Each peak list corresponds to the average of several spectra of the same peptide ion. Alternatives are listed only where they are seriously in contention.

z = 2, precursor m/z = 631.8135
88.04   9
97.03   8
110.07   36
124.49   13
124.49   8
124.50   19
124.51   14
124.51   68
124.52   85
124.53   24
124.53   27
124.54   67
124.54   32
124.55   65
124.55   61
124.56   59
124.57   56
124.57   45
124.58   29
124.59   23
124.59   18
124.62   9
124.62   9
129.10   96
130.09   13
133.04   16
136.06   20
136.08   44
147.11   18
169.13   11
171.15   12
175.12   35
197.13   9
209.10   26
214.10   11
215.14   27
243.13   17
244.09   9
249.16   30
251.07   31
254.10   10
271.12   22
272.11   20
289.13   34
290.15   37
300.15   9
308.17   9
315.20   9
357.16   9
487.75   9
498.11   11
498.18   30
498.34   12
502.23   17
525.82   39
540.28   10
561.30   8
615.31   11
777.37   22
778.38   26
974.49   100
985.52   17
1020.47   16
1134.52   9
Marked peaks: [(175.12, "y1"), (290.15, "y2"), (502.23, "y4"), (615.31, "y5"), (778.38, "y6"), (974.49, "y8"), (487.75, "y8++"), (1134.52, "y9"), (289.13, "b2"), (271.12, "b2-H2O"), (272.11, "b2-NH3"), (357.16, "int. C[+57.0215]PV"), (88.04, "imm D"), (133.04, "imm C(cam)"), (136.08, "imm Y")]
Candidate peptides:
1. KC[+57.0215]PVYLPDDR (confidence 99%)
Mods: carbamidomethylation on C2
Monoisotopic mass: 1261.6125 Da
Explained intensity: 23%
Backbone bonds with an ion: 7 of 9
Species: Escherichia coli
Stretches of unproven order: P3-V4, P7-D8

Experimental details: Species of origin: Escherichia coli. Fragmented using HCD.